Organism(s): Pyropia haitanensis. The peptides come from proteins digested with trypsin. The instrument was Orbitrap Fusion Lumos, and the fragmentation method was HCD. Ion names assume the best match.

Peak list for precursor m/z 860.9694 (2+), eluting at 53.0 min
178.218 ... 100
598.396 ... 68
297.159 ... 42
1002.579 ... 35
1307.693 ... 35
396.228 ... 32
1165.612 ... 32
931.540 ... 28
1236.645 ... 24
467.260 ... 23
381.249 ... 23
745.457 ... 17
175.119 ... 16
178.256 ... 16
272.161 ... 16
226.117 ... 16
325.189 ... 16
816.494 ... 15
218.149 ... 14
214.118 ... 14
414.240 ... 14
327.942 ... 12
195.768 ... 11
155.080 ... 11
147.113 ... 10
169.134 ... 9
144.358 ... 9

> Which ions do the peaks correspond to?
147.113: y1; 218.149: y2; 598.396: y6; 745.457: y7; 816.494: y8; 931.540: y9; 1002.579: y10; 1165.612: y11; 1236.645: y12; 1307.693: y13; 214.118: b3; 414.240: b5; 297.159: b4-H2O; 396.228: b5-H2O; 467.260: b6-H2O; 272.161: internal ATV; 381.249: internal PALV

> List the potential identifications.
AAATVAAYADAFPALVAK
Match probability: 99%
Also possible: none

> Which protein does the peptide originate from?
Uncharacterized protein (I4F81_005165, A0ACC3BXG7, Pyropia yezoensis), residues 644 to 661.

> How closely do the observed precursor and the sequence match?
Calculation gives m/z 860.9671, hence an error of +2.7 ppm.

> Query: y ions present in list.
y1, y2, y6, y7, y8, y9, y10, y11, y12 and y13.